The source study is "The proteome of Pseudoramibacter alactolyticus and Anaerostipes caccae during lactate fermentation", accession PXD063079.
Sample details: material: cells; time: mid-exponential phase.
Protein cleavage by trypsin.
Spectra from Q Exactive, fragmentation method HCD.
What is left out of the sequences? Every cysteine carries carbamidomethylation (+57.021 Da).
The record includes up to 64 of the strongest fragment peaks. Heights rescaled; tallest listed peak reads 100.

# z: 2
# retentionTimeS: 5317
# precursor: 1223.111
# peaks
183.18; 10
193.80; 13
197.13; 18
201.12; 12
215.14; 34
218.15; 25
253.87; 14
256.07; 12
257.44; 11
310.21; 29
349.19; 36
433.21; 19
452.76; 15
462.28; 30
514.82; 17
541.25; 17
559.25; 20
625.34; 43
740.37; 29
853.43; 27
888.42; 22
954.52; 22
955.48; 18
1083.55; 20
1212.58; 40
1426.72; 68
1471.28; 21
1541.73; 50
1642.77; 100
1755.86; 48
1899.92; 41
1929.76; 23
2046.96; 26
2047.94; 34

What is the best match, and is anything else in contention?
* ITIAM(+15.99)GSITDTIEETIDYLMAK - very strong

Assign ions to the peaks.
y2 at 218.15, y3 at 349.19, y4 at 462.28, y5 at 625.34, y6 at 740.37, y7 at 853.43, y9 at 1083.55, y10 at 1212.58, y12 at 1426.72, y13 at 1541.73, y14 at 1642.77, y15 at 1755.86, y17 at 1899.92, y18 at 2046.96, b2 at 215.14, y2-NH3 at 201.12, b2-H2O at 197.13, b3-H2O at 310.21, int(TIAM(+15.99)) at 433.21

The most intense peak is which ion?
m/z 1642.77 corresponds to y14, i.e. the last 14 residues (TDTIEETIDYLMAK), charge 1+.

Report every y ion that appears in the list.
y2, y3, y4, y5, y6, y7, y9, y10, y12, y13, y14, y15, y17 and y18.

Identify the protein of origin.
Pyruvate:ferredoxin oxidoreductase (nifJ, E6MEU9, Pseudoramibacter alactolyticus), residues 277 to 298.

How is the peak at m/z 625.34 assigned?
m/z 625.34 is due to y5, that is, the last 5 residues (YLMAK), charge 1+.